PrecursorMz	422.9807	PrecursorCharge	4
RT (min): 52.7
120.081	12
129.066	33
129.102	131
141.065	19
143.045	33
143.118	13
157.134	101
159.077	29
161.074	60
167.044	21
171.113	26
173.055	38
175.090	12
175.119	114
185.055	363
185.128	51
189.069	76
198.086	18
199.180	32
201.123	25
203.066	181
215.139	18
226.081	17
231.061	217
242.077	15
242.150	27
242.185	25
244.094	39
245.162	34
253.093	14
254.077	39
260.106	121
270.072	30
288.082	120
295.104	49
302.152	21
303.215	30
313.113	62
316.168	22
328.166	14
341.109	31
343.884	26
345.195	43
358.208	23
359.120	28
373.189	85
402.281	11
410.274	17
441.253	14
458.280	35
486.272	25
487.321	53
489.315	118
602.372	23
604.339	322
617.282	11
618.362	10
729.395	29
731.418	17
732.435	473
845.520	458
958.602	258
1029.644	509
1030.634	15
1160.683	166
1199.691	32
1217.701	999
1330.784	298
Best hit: DDGALGMALLKDSVKR, 99%
Chemical formula: C71H125N21O24S | Error: +0.6 ppm | Bond coverage: 14 of 15 | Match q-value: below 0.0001 | Organism: Sordaria macrospora | Order not shown by the fragments: none
Ion assignments: int. GA 129.07, int. LG-CO 143.12, int. AL-CO 157.13, int. GM-CO 161.07, int. LG 171.11, int. DG 173.06, y1 175.12, int. AL 185.13, int. GM 189.07, a2 203.07, b2 231.06, int. GAL 242.15, int. LK 242.19, int. DGA 244.09, y4(2+) 245.16, int. GMA 260.11, b3-H2O 270.07, b3 288.08, int. LGM 302.15, y2 303.22, int. MAL 316.17, b4-H2O 341.11, y9(3+) 343.88, y6-NH3(2+) 358.21, b4 359.12, int. ALGM 373.19, y3 402.28, y4 489.32, y5 604.34, y6 732.44, y7 845.52, y8 958.60, y9 1029.64, y10 1160.68, y11-H2O 1199.69, y11 1217.70, y12 1330.78

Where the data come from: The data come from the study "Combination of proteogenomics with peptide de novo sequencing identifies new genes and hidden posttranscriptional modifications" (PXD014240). The sample was sourced from Sordaria macrospora. The sample: strain: R19027 (wild type); genotype: wild type; genome: PRJNA391581; material: mycelium; time: 7 days; medium: BMM liquid medium; method: trypsin digestion, pH 8. Protease for the digest: trypsin.